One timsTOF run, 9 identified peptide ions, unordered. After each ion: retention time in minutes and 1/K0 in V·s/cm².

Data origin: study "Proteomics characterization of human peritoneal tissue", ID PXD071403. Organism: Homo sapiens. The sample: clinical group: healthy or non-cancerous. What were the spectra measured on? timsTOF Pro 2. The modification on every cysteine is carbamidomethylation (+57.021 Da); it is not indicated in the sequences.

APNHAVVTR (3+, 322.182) RT 20.0 min; 1/K0 = 0.706
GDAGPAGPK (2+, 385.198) RT 16.5 min; 1/K0 = 0.721
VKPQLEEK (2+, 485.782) RT 23.8 min; 1/K0 = 0.865
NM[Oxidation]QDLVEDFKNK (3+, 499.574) RT 54.0 min; 1/K0 = 0.790
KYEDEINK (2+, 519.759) RT 26.7 min; 1/K0 = 0.860
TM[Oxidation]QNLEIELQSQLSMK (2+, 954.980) RT 84.6 min; 1/K0 = 1.120
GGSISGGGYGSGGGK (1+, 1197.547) RT 27.9 min; 1/K0 = 1.488
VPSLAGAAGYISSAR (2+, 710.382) RT 78.9 min; 1/K0 = 1.027
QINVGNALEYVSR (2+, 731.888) RT 81.4 min; 1/K0 = 1.022